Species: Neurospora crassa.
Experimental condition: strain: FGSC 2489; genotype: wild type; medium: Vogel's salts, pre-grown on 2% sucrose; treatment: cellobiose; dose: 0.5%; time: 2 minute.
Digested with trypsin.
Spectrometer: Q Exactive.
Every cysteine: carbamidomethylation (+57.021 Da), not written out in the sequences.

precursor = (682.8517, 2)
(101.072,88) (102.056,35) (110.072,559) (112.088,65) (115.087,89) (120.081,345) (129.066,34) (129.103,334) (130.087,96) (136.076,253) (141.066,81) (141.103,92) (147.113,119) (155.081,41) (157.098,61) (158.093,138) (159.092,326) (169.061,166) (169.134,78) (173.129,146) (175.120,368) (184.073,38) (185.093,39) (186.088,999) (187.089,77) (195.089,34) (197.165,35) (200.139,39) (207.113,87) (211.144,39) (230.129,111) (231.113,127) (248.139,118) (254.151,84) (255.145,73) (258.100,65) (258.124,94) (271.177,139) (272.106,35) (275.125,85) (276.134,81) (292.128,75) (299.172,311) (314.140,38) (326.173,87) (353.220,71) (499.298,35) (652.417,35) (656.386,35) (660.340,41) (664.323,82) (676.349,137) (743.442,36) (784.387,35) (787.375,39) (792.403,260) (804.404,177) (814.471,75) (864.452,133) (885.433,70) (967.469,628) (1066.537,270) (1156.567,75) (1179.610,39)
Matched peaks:
175.12  y1 +R
676.35  y5
804.40  y6 +Q
967.47  y7 +Y
1066.54  y8 +V
186.09  b2 +AN
299.17  b3 +I
787.38  y6-NH3
169.06  b2-NH3
158.09  a2
271.18  a3
292.13  internal YQ
101.07  imm Q
112.09  imm R-NH3
136.08  imm Y
187.09  b2 13C
Putative peptide: ANIVYQNE[Methyl]MIR
Confidence: 85%
PTMs: methylation on E8
Chemical formula: C59H97N17O18S
Bond coverage: 6 of 10
Protein match: Eukaryotic translation initiation factor 3 subunit H (eif3h, Q7S9Y9)
Taxon: Neurospora crassa
Neutral mass: 1363.689 Da